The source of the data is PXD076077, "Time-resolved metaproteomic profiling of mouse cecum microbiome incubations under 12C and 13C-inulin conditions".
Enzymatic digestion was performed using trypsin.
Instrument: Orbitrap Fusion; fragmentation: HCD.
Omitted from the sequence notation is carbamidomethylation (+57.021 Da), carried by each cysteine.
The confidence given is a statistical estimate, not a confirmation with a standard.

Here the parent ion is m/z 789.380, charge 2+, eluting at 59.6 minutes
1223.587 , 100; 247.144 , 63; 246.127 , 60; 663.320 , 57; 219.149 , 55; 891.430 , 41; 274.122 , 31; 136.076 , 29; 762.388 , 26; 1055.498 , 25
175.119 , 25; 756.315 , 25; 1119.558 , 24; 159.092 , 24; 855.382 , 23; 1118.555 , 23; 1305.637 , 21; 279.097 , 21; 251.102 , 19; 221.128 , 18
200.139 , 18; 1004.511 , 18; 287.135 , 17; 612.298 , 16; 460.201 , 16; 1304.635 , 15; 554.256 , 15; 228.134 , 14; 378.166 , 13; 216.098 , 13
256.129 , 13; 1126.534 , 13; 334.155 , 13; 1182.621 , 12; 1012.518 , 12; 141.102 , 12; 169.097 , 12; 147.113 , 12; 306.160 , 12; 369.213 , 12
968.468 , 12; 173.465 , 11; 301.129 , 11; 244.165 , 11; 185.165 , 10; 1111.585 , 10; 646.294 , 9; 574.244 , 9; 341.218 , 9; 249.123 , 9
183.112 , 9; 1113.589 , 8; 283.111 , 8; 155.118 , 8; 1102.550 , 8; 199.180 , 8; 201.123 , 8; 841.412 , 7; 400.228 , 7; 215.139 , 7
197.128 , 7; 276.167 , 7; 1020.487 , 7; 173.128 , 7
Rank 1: CLWNIEVPNNYR (firm, 99%)
Explained intensity: 37%; Observed mass: 1576.745 Da; Order not shown by the fragments: C1-L2, P8-N9, N10-Y11
Ions assigned: 175.119 [y1], 663.320 [y5], 762.388 [y6], 891.430 [y7], 1004.511 [y8], 1118.555 [y9], 1304.635 [y10], 274.122 [b2], 460.201 [b3], 574.244 [b4], 1126.534 [b9], 646.294 [y5-NH3], 246.127 [a2], 136.076 [immonium Y], 159.092 [immonium W], 1119.558 [y9 13C], 1305.637 [y10 13C]